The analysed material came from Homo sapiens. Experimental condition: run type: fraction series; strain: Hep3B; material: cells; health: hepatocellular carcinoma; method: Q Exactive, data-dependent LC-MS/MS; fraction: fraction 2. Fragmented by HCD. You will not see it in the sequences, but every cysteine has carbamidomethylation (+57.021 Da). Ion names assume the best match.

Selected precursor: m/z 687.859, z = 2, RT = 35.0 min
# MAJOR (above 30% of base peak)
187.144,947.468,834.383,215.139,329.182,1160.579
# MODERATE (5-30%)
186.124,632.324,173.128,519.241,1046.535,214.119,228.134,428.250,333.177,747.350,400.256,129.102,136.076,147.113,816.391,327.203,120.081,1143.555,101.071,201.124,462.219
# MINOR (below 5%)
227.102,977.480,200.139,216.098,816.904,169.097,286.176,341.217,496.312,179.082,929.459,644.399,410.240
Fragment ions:
ion	m/z
y1	147.113
y3	333.177
y4	462.219
y5	519.241
y6	632.324
y7	747.350
y8	834.383
y9	947.468
y10	1046.535
y11	1160.579
b2	215.139
b3	329.182
b4	428.250
y1-H2O	129.102
y9-H2O	929.459
y11-NH3	1143.555
b4-H2O	410.240
a2	187.144
a4	400.256
LS-CO internal	173.128
NV-CO internal	186.124
LN-CO internal	200.139
LS internal	201.124
NV internal	214.119
LN internal	228.134
LNV internal	327.203
Rank 1: TLNVLSDLGEGEK
Estimated probability: 99%
Formula: C58H99N15O23; Share of listed intensity explained: 90%; Backbone bonds with an ion: 10 of 12; Taxon: Homo sapiens; Observed mass: 1373.703 Da